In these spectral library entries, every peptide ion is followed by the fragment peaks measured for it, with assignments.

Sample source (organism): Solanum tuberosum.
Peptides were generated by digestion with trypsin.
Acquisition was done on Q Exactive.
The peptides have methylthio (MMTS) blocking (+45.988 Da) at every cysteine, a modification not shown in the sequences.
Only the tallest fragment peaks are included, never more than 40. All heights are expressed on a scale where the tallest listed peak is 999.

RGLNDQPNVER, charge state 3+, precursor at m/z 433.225
101.076 157
102.056 138 immonium E
110.072 133
112.087 109 immonium R-NH3
120.082 139
129.099 491
130.084 190
133.062 117
136.074 192
143.114 108
147.110 230
155.087 123
169.121 127
173.099 357
175.120 534 y1
190.119 175
201.097 203
212.096 282
214.131 233 b2
217.135 200
299.207 217
304.153 274
307.667 127 y5++
327.213 326 b3
403.230 209 y3
413.244 107
441.258 499 b4
484.293 114
500.247 175 y4-NH3
517.273 435 y4
528.242 134
539.258 162 b5-NH3
556.284 736 b5
573.311 466
597.299 114 y5-NH3
601.293 145
614.325 999 y5
665.293 111
684.341 201 b6
725.357 111 y6-NH3
Est. probability: 99%

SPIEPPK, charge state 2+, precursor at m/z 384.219
102.057 79
104.059 106
110.072 508
120.082 256
129.102 507 y1-H2O
130.081 180
133.062 357
136.076 168
143.114 310
147.113 275 y1
156.077 180
157.102 539
158.086 80
171.113 146
173.125 86
175.117 143
183.144 308
185.107 258
199.118 93
205.066 142
211.141 131
225.114 93
226.152 134
244.166 457 y2
254.098 77
266.162 121
284.172 208
340.188 89 PIE internal
340.703 171 y6++
341.219 999 y3
405.261 85
433.257 203
437.240 83 PIEP internal
452.251 238 y4-H2O
470.261 123 y4
504.331 190
532.325 112
583.345 164 y5
597.373 150
668.406 160
Est. probability: 99%